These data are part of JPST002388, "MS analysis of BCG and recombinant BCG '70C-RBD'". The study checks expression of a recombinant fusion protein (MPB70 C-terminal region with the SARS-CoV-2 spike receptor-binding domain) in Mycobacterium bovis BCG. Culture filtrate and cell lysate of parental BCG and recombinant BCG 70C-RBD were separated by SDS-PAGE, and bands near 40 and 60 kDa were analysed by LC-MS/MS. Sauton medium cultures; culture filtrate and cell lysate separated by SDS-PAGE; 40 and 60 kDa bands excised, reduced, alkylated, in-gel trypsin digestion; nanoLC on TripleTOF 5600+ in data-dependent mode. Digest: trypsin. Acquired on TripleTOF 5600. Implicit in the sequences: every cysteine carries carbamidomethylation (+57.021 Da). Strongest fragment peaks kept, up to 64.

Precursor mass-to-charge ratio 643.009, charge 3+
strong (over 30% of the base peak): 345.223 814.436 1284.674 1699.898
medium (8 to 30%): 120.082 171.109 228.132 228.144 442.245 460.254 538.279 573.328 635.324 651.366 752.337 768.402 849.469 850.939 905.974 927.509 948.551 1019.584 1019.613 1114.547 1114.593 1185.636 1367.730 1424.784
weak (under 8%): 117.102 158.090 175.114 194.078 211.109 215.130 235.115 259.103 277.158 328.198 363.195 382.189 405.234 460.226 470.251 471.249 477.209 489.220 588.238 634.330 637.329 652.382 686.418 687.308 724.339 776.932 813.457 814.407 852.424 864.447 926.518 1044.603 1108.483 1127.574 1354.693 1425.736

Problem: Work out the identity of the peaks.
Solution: 1699.898 (y16+), 345.223 (y3+), 1424.784 (y14+), 948.551 (y8+), 228.132 (b2+), 460.254 (y4+), 905.974 (y17-NH3++), 849.469 (y7+), 120.082 (F immonium), 573.328 (y5+), 1019.584 (y9+), 442.245 (y4-H2O+), 1367.730 (y13+), 768.402 (y15-NH3++), 328.198 (y3-NH3+), 211.109 (b2-NH3+), 637.329 (parent-NH3+++), 686.418 (y6+), 1354.693 (b13+), 158.090 (y1-NH3+)

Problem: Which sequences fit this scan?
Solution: VQFQGGGPHAVYLLDGLR
Chance of being right: 0.99